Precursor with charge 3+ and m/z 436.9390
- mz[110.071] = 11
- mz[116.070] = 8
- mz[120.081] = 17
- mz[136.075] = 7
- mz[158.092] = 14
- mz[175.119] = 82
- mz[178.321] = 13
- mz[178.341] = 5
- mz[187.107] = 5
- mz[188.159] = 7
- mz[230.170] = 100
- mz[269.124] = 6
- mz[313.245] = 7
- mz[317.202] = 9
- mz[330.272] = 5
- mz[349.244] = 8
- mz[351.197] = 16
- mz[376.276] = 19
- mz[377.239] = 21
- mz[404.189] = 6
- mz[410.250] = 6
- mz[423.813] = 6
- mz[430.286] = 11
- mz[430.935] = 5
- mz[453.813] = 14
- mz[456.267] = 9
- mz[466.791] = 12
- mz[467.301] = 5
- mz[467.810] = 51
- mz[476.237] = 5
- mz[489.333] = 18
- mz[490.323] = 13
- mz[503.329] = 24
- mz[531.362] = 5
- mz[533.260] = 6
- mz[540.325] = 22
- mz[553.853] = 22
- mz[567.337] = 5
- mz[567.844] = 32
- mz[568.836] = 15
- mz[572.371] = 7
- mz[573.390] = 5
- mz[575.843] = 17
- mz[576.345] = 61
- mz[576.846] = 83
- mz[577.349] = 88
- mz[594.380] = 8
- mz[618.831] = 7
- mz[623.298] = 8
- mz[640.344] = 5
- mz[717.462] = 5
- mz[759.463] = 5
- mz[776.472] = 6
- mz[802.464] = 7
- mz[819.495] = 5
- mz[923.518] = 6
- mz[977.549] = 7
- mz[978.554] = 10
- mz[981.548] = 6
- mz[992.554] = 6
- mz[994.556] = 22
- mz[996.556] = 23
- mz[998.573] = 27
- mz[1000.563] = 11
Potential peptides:
#1 (tmt)-FLSK(tmt)AER	0.99
Modifications: a TMT 6/10/11-plex tag on the N-terminus and a TMT 6/10/11-plex tag on K4 | Chemical formula: C54[13C]8H103N13[15N]2O15 | Theoretical neutral mass: 1307.7967 Da | Matched intensity: 45% | Cleavages seen: 6 of 6 | Protein: Probable ATP-dependent RNA helicase DDX23 (DDX23, Q9BUQ8) | Protein's organism: Homo sapiens | Measured neutral mass: 1307.795 Da
Fragment annotation: [(120.081, "immonium F"), (158.092, "y1-NH3"), (175.119, "y1"), (230.170, "cleaved tag"), (349.244, "a1"), (377.239, "b1"), (410.250, "y5++"), (430.935, "parent-H2O+++"), (466.791, "y6++"), (467.810, "b4++"), (490.323, "b2"), (503.329, "b5++"), (567.844, "b6++"), (577.349, "b3"), (802.464, "y5-NH3"), (819.495, "y5")]

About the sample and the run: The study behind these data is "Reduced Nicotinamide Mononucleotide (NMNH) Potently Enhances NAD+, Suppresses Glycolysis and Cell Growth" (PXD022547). Sample organism: Homo sapiens. Cleavage enzyme: trypsin. Precursors were fragmented using HCD; instrument: Orbitrap Fusion Lumos.